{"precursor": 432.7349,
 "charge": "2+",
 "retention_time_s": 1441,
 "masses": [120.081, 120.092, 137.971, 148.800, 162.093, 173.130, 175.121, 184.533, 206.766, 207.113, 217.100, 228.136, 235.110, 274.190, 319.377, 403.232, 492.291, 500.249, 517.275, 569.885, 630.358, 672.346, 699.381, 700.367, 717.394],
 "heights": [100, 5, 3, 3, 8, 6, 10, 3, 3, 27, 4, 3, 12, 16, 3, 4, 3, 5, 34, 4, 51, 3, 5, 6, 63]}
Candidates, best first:
- FSLNEVR: 0.99
Modified residues: none; Elemental formula: C38H61N11O12; Bond coverage: 6 of 6; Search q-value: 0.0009
Interpreted peaks: [(120.081, "imm. F"), (175.121, "y1"), (207.113, "a2"), (217.100, "b2-18"), (228.136, "LN internal"), (235.110, "b2"), (274.190, "y2"), (403.232, "y3"), (500.249, "y4-17"), (517.275, "y4"), (630.358, "y5"), (672.346, "b6-18"), (699.381, "y6-18"), (700.367, "y6-17"), (717.394, "y6")]

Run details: This sample is of Desulfofundulus sp. TPOSR origin. Sample details: strain: TPOSR (DSM 110707); genome: GCF_011393055.1; material: cells; treatment: lactate (20 mM) as electron donor; time: mid-exponential phase. The peptides result from digestion with trypsin. Spectra were recorded on Orbitrap Exploris 480 using HCD fragmentation.